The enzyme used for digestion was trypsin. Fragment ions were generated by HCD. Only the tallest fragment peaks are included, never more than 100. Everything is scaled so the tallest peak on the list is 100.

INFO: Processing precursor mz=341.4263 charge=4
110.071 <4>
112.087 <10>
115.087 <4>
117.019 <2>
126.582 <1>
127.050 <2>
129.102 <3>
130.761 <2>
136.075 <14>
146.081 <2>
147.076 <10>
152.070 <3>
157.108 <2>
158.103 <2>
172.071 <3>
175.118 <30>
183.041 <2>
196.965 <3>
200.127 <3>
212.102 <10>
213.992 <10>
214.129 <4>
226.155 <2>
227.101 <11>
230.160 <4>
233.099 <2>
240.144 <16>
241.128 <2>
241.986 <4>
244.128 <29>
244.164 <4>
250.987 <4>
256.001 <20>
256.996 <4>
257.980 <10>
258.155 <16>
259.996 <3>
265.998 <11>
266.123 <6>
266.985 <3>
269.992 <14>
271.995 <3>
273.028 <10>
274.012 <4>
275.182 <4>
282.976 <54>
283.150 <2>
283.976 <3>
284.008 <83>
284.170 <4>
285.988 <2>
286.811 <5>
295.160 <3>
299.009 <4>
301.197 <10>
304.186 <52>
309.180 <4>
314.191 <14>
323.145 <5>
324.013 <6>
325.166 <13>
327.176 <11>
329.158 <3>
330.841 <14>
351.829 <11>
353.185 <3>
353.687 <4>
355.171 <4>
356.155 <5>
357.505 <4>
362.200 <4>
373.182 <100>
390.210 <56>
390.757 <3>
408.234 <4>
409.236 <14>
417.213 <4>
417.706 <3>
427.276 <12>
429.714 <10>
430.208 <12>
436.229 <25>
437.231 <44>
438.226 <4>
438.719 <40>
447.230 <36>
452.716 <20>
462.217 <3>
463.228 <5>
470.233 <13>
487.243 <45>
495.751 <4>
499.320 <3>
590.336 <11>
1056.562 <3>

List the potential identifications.
RTDPNGDYIRR, probability 99%

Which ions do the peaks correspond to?
m/z 112.087: imm. R-NH3
m/z 136.075: imm. Y
m/z 157.108: y1-H2O
m/z 172.071: internal NG
m/z 175.118: y1
m/z 212.102: internal PN
m/z 230.160: a2
m/z 240.144: b2-H2O
m/z 241.128: b2-NH3
m/z 258.155: b2
m/z 304.186: y4^2
m/z 314.191: y2-NH3
m/z 330.841: y8^3
m/z 353.185: y5-NH3^2
m/z 355.171: b3-H2O
m/z 356.155: b3-NH3
m/z 373.182: b3
m/z 390.210: y6^2
m/z 427.276: y3-NH3
m/z 438.226: y7-H2O^2
m/z 438.719: y7-NH3^2
m/z 447.230: y7^2
m/z 470.233: b4
m/z 487.243: y8-NH3^2
m/z 590.336: y4-NH3

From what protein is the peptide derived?
Cryptochrome-1 (CRY1, Q16526), residues 421 to 431.

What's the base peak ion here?
At m/z 373.182: b3, corresponding to the first 3 residues (RTD), charge 1+.

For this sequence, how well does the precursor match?
By calculation the m/z is 341.4273, which means an error of -2.9 ppm.